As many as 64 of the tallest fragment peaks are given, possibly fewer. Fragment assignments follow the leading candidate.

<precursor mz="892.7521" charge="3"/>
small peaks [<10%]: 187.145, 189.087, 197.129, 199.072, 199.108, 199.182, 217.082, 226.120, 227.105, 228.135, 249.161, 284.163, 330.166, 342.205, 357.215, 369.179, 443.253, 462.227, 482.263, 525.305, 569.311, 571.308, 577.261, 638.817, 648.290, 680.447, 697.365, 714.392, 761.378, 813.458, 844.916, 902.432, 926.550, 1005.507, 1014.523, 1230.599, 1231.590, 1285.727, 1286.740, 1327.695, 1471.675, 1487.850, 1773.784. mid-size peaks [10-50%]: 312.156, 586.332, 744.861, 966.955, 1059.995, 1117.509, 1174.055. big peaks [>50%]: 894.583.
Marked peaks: {"462.227": "y4", "577.261": "y5 +D", "648.290": "y6 +A", "761.378": "y7 +L", "1005.507": "y9 +LM", "638.817": "y11^2 +RD", "744.861": "y13^2 +PD", "844.916": "y15^2 +SL", "902.432": "y16^2 +D", "966.955": "y17^2 +E", "1059.995": "y18^2 +W", "1117.509": "y19^2 +D", "1174.055": "y20^2 +L", "1230.599": "y21^2 +I", "217.082": "b2 +DT", "330.166": "b3 +I", "443.253": "b4 +L", "1471.675": "y13-NH3", "199.072": "b2-H2O", "312.156": "b3-H2O", "189.087": "a2", "342.205": "ILD internal"}
Best hit: DTILDWEDSLPDRDLMLADEASR (99%)
PTMs: none
Calculated monoisotopic mass: 2675.2385 Da
Error: -1.5 ppm
Share of listed intensity explained: 46%
Bonds covered: 14 of 22
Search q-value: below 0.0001
Protein: NAD-dependent protein deacylase sirtuin-6 (Sirt6, P59941)
Position in protein: 183-205
Observed mass: 2675.234 Da
Stretches of unproven order: D1-T2, S9-L10, P11-D12, R13-D14, L15-M16, E20-R23

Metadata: Source species: Mus musculus. Experimental condition: material: nuclear extract; extract: GFP-trap immunoprecipitate. Peptides were produced with trypsin as the protease. Mass spectrometer: Q Exactive HF-X. Fragmentation method: HCD.